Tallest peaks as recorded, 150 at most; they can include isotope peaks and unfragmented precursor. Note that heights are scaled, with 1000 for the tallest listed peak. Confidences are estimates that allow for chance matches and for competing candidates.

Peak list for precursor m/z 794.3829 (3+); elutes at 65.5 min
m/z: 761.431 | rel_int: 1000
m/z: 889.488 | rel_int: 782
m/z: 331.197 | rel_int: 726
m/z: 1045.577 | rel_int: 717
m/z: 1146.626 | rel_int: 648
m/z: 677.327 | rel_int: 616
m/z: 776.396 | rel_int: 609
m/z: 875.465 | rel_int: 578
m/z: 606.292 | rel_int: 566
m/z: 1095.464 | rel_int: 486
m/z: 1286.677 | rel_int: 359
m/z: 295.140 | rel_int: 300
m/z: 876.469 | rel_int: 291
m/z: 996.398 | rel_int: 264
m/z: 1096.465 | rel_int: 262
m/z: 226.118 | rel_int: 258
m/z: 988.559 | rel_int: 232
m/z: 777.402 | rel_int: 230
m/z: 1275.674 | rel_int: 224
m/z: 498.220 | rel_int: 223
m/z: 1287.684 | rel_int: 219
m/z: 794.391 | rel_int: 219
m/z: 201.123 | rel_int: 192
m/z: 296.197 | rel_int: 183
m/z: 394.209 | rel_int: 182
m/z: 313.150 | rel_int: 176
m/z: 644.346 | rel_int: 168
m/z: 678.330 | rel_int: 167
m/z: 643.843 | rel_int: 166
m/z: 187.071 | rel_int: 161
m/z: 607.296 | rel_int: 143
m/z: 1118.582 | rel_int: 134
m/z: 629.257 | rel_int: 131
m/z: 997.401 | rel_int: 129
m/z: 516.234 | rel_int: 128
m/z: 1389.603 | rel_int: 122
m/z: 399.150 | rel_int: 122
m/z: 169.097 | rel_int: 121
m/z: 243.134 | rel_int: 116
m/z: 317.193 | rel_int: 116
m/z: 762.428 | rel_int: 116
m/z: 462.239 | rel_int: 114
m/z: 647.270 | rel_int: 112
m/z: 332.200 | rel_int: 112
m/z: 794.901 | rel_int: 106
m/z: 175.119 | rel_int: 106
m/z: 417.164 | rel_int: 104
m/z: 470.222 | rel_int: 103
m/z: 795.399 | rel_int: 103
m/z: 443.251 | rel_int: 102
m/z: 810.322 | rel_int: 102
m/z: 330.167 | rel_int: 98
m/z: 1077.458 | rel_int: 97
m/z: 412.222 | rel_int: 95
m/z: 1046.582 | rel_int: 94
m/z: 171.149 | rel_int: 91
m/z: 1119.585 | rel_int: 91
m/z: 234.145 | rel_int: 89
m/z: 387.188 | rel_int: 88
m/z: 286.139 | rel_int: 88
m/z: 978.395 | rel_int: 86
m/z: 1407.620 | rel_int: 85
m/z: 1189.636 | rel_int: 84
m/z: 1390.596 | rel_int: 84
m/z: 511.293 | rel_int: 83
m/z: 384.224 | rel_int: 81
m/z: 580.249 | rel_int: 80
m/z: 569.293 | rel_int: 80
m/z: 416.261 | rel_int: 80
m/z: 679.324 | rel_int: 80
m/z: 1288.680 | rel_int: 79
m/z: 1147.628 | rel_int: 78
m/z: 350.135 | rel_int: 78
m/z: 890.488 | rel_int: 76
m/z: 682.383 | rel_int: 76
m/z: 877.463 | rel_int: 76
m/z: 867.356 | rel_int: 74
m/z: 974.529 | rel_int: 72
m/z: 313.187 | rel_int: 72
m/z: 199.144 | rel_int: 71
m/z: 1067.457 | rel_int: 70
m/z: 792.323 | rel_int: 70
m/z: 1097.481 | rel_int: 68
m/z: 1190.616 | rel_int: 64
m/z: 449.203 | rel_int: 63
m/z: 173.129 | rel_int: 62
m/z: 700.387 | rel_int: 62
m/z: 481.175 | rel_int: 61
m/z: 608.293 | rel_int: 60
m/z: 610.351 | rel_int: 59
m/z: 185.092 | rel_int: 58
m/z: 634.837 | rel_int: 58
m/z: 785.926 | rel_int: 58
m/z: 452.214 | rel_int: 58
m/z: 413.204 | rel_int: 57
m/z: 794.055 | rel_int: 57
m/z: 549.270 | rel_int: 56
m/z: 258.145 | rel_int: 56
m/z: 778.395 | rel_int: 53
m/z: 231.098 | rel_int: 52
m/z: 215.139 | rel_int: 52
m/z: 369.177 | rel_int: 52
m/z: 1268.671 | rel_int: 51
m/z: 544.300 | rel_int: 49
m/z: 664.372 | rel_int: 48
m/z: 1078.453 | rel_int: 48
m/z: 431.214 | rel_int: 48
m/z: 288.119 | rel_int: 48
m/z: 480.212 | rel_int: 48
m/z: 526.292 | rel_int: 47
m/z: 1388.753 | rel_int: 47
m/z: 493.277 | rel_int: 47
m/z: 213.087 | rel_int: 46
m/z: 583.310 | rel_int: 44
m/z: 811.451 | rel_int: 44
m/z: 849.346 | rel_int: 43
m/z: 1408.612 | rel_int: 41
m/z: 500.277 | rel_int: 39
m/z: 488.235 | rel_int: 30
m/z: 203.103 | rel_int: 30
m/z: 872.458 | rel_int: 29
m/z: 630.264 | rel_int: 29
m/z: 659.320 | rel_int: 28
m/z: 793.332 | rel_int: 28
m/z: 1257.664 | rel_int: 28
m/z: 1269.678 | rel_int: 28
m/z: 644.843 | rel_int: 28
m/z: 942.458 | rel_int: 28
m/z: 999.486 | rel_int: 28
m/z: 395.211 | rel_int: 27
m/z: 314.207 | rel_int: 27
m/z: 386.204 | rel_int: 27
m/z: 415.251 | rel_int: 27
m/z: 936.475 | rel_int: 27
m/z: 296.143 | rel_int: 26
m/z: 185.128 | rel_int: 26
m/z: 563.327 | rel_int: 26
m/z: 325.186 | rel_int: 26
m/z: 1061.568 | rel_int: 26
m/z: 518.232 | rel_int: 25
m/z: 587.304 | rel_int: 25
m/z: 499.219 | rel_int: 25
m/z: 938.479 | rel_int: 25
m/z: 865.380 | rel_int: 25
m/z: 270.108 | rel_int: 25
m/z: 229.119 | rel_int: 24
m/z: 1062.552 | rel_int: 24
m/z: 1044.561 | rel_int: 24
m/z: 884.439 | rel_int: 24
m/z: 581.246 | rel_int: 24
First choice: ETGEVMYGEVPAGSVVVAGSMPSK
ID confidence: firm
Alternatives: nothing close
Modified residues: none; Theoretical neutral mass: 2380.1290 Da; Mass error: -0.9 ppm; Intensity explained: 56%; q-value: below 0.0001; Protein's organism: Paracoccus denitrificans; Neutral mass: 2380.127 Da
Fragment ions: [(331.197, "y3"), (677.327, "y7"), (776.396, "y8"), (875.465, "y9"), (606.292, "y6"), (1095.464, "b10"), (1286.677, "y14"), (876.469, "y9 iso1"), (996.398, "b9"), (1096.465, "b10 iso1"), (226.118, "internal PAG"), (777.402, "y8 iso1"), (498.220, "b5-H2O"), (1287.684, "y14 iso1"), (201.123, "internal EV-CO"), (313.150, "internal PAGS"), (644.346, "y14++ iso1"), (678.330, "y7 iso1"), (643.843, "y14++"), (187.071, "internal GE"), (607.296, "y6 iso1"), (1118.582, "y12"), (629.257, "b6-H2O"), (997.401, "b9 iso1"), (516.234, "b5"), (1389.603, "b14-H2O"), (399.150, "b4-H2O"), (169.097, "internal PA"), (462.239, "y4"), (647.270, "b6"), (332.200, "y3 iso1"), (417.164, "b4"), (330.167, "y7-H2O++"), (1077.458, "b10-H2O"), (412.222, "internal PAGSV"), (171.149, "internal VV-CO"), (1119.585, "y12 iso1"), (234.145, "y2"), (387.188, "internal TGEV"), (286.139, "internal GEV"), (978.395, "b9-H2O"), (1407.620, "b14"), (1390.596, "b14-H2O iso1"), (1288.680, "y14 iso2"), (350.135, "internal YGE"), (867.356, "b8"), (974.529, "y10"), (313.187, "y3-H2O"), (199.144, "internal VV"), (792.323, "b7-H2O"), (449.203, "internal YGEV"), (481.175, "internal MYGE"), (185.092, "internal PS"), (634.837, "y14-H2O++"), (549.270, "y5"), (231.098, "b2"), (1268.671, "y14-H2O"), (1078.453, "b10-H2O iso1"), (288.119, "b3"), (213.087, "b2-H2O"), (849.346, "b8-H2O"), (1408.612, "b14 iso1"), (488.235, "a5"), (203.103, "a2"), (630.264, "b6-H2O iso1"), (659.320, "y7-H2O"), (793.332, "b7-H2O iso1"), (1269.678, "y14-H2O iso1"), (644.843, "y14++ iso2"), (325.186, "internal VPAG"), (1061.568, "y11"), (499.219, "b5-H2O iso1"), (270.108, "b3-H2O"), (229.119, "internal EV")]

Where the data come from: Species: Paracoccus denitrificans SD1. Cell pellets lysed in detergent with heat and sonication, reduced (TCEP), alkylated (iodoacetamide), SP3 cleanup and tryptic digest, C18 desalting; nanoLC C18 reversed-phase, Orbitrap, data-independent acquisition. Experimental condition: material: cells. Protease used: trypsin. MS instrument: Orbitrap Exploris 480 | fragmentation: HCD.